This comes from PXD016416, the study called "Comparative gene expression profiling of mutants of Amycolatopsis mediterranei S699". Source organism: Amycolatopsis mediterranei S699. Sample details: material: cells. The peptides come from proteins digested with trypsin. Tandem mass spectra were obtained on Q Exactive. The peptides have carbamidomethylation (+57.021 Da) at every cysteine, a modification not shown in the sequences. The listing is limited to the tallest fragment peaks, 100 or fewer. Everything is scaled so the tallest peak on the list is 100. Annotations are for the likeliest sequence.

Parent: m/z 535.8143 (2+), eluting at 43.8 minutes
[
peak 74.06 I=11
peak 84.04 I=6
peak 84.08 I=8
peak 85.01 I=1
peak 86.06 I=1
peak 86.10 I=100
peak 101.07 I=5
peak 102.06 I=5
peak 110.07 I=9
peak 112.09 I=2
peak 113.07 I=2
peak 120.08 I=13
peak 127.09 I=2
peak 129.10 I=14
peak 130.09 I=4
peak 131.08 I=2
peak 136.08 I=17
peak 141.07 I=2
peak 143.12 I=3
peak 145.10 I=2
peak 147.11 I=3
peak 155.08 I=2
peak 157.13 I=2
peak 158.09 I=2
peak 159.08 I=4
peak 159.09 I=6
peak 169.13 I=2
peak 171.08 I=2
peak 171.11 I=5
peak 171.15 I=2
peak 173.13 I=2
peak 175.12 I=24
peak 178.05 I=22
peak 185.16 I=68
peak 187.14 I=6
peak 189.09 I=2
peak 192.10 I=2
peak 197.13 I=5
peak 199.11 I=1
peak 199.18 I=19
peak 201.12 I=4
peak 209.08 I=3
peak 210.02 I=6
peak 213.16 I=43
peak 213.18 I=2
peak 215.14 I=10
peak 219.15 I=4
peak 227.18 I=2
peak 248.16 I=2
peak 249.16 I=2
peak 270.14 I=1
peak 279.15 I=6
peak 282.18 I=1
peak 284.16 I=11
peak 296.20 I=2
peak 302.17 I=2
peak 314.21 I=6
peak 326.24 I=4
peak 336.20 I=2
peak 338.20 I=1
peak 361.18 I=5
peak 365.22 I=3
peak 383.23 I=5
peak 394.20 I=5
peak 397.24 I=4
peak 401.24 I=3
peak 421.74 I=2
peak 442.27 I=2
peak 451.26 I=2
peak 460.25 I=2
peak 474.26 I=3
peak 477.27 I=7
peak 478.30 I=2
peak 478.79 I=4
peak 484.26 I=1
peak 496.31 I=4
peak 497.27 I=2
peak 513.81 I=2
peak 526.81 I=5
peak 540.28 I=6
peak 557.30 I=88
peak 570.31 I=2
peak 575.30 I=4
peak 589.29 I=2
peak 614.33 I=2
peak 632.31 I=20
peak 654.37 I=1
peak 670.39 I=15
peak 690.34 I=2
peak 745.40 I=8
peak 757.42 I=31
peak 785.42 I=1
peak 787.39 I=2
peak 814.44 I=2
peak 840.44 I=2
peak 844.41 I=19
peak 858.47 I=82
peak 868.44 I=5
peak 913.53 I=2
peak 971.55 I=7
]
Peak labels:
175.12,y1
361.18,y3
460.25,y4
557.30,y5
279.15,y5^2
670.39,y6
757.42,y7
858.47,y8
971.55,y9
213.16,b2
314.21,b3
401.24,b4
158.09,y1-NH3
540.28,y5-NH3
477.27,y9-H2O^2
296.20,b3-H2O
383.23,b4-H2O
496.31,b5-H2O
185.16,a2
526.81,precursor-H2O^2
169.13,internal PV-CO
171.08,internal TS-H2O
173.13,internal SL-CO
187.14,internal LT-CO
189.09,internal TS
197.13,internal PV
201.12,internal SL
215.14,internal LT
284.16,internal LTS-H2O
302.17,internal LTS
397.24,internal SLPV
74.06,imm(T)
84.04,imm(E-H2O)
86.10,imm(L/I)
102.06,imm(E)
112.09,imm(R-NH3)
First choice: VLTSLPVGER
Match probability: 99%
PTMs: none
Elemental formula: C47H83N13O15
Theoretical neutral mass: 1069.6132 Da
Explained intensity: 67%
Bonds covered: 8 of 9
Protein: Argininosuccinate synthase (argG, A0A9R0NYJ8)
Taxon: Amycolatopsis mediterranei
Order taken from the database: G8-E9
Probable co-eluting peptide: IIGPTDLADR (2+), giving b2 227.18, y4 474.26, y5 589.29, y6 690.34, y7 787.39, y8 844.41